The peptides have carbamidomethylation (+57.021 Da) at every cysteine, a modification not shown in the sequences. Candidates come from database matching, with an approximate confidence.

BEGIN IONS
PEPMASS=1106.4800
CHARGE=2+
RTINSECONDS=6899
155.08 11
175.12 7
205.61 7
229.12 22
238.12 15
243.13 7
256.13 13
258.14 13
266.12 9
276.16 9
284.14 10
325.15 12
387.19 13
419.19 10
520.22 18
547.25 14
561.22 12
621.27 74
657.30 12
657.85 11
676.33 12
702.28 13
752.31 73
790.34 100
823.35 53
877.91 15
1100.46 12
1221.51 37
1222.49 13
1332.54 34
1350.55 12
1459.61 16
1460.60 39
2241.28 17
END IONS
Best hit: VESPGTYQQDPWAMTDEEK at M+1
Reliability: 0.85
Could also be: other (confidence 0.15)
Mods: none | Stretches of unproven order: V1-E2, S3-Q9, D10-W12, D16-E17, E18-K19
What each peak is: 155.08 is internal-PG | 229.12 is b2 | 238.12 is internal-PGT-H2O | 256.13 is internal-PGT | 258.14 is y2-H2O | 276.16 is y2 | 284.14 is internal-PW | 387.19 is y3-H2O | 419.19 is internal-PGTY | 520.22 is y4 | 547.25 is internal-PGTYQ | 621.27 is y5 | 752.31 is y6 | 823.35 is y7 | 1221.51 is y10 | 1332.54 is y11-NH3 | 1459.61 is y12-H2O | 1460.60 is y12-NH3

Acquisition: Derived from Homo sapiens. The sample: material: colon mucosa biopsy (sigmoid); clinical group: healthy control; method: nanoLC C18, Q Exactive Plus, positive DDA, label-free. Protein digestion was performed with trypsin. Tandem mass spectra were obtained by HCD.